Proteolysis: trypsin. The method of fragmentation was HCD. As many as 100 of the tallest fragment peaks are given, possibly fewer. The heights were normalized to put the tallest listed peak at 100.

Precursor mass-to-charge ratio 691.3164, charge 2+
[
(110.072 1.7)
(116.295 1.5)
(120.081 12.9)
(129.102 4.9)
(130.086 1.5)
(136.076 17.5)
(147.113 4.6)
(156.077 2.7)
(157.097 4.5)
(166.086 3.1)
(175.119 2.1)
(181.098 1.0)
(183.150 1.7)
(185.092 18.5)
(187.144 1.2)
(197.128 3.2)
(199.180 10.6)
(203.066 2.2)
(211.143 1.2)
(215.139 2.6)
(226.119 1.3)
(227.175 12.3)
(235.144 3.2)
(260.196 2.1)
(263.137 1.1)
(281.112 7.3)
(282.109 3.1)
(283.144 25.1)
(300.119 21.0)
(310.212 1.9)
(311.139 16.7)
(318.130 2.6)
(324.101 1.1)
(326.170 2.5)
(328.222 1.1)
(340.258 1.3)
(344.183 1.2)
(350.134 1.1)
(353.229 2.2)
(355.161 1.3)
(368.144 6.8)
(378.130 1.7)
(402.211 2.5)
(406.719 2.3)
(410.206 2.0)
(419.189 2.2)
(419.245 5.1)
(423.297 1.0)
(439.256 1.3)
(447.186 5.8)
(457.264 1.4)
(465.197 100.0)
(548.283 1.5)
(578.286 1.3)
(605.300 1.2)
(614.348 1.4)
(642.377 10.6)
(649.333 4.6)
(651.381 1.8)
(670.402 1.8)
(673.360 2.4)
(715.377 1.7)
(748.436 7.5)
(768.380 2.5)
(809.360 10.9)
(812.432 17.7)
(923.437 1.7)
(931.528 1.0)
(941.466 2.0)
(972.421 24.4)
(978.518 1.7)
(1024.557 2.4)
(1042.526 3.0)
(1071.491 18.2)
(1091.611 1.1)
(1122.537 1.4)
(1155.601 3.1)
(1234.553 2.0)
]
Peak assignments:
175.119	y1 +R
548.283	y4 +EPF
649.333	y5 +T
809.360	y6 +C(cam)
972.421	y7 +Y
1071.491	y8 +V
1234.553	y9 +Y
311.139	b2 +FY
410.206	b3 +V
402.211	y3-17
283.144	a2
120.081	F immonium
136.076	Y immonium
Best candidate: FYVYC(cam)TEPFR
ID confidence: firm
Mods: carbamidomethylation on C5; Chemical formula: C66H88N14O17S; Calculated mass: 1380.6173 Da; Precursor mass error: +0.7 ppm; Bond coverage: 7 of 9; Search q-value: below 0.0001; Precursor neutral mass: 1380.618 Da